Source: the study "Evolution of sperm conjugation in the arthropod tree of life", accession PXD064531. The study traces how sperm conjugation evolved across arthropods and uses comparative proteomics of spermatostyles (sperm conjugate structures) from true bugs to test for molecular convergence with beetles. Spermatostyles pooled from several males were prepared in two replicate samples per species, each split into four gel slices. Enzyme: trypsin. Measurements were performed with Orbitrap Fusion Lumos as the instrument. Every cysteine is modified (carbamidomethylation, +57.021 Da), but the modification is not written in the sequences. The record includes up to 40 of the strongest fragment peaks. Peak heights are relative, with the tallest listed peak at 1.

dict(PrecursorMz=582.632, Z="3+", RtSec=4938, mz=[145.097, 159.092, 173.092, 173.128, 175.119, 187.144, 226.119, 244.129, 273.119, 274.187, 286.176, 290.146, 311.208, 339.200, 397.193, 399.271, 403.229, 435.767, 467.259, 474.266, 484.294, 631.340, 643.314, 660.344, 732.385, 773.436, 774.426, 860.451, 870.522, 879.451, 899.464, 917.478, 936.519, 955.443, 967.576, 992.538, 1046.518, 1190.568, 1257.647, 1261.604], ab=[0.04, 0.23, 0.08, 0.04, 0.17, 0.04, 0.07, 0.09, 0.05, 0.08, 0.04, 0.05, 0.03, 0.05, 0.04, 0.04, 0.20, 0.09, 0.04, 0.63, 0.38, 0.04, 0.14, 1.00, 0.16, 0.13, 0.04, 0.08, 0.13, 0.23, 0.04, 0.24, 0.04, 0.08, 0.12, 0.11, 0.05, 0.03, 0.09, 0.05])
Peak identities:
- 145.10: internal AT-CO
- 159.09: Imm-W
- 173.09: internal AT
- 175.12: y(1)
- 226.12: b(3)-H2O
- 244.13: b(3)
- 273.12: y(2)-NH3
- 286.18: internal ATI
- 290.15: y(2)
- 339.20: b(4)-H2O
- 403.23: y(3)
- 467.26: b(5)-H2O
- 474.27: y(4)
- 484.29: internal LWAL
- 643.31: y(5)-NH3
- 660.34: y(5)
- 773.44: y(6)
- 860.45: y(7)
- 899.46: y(8)-H2O
- 917.48: y(8)
- 955.44: b(11)-H2O
- 1046.52: y(9)
- 1190.57: y(11)
- 1261.60: y(12)
Sequence: AATIQAGSEGSLWALDR 0.99
Modifications: none | Monoisotopic mass: 1744.8744 Da | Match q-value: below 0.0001 | Neutral mass: 1744.874 Da | Residues whose order the peaks leave open: A1-T3, I4-Q5, G7-S8